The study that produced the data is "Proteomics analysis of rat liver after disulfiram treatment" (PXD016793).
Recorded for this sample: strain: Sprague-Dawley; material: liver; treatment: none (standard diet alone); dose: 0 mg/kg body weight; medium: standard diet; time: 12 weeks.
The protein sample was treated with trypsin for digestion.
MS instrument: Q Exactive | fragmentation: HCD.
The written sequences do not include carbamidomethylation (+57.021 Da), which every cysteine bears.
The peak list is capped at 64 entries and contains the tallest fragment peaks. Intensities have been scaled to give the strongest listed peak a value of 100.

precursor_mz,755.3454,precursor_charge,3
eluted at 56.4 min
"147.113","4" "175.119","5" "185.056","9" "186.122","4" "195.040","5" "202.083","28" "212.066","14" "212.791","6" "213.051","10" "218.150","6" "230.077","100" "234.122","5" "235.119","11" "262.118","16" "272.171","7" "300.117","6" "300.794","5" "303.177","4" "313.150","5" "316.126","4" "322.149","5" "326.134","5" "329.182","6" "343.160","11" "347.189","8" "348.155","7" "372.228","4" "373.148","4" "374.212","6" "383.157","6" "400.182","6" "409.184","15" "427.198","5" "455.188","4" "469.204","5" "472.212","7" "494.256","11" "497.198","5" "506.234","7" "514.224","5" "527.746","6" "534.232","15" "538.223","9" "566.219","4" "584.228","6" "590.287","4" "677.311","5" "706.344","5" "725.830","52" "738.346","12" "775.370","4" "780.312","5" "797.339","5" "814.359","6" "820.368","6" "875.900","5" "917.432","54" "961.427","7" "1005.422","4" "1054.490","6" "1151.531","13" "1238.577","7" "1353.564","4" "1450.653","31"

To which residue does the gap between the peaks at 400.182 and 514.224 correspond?
With a residue mass of 114.043, asparagine (N) matches the gap of 114.042.

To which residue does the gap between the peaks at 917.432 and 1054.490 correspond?
For a gap of 137.058, the match is histidine (H), with residue mass 137.059.

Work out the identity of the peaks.
- b2, 230.077
- y9, 917.432
- y14++, 725.830
- y14, 1450.653
- a2, 202.083
- int(PDSPH), 534.232
- b2-H2O, 212.066
- y11, 1151.531
- b3, 343.160
- int(PH), 235.119
- b2-NH3, 213.051
- y19++, 961.427
- y12, 1238.577
- int(PDS), 300.117
- y4, 374.212
- b4, 400.182
- y10++, 527.746
- y8, 820.368
- y10, 1054.490
- b6-NH3, 584.228
- b4-NH3, 383.157
- b8, 814.359
- y17++, 875.900
- y13++, 677.311
- y1, 175.119
- b5-NH3, 497.198
- b3-NH3, 326.134
- int(SPH), 322.149
- b8-NH3, 797.339
- b5, 514.224
- y15++, 775.370
- y6, 590.287
- y3, 303.177
- int(NSN), 316.126
- int(GNSN), 373.148

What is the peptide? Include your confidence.
* DNLGNSNVPDSPHPTESEAAGR, 99%

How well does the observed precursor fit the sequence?
The calculated value is m/z 755.3440, and the resulting error is +1.9 ppm.

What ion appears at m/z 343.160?
m/z 343.160 is b3: the first 3 residues (DNL), charge 1+.

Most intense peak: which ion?
That peak, m/z 230.077, is b2: the first 2 residues (DN), charge 1+.

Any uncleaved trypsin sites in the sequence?
Zero.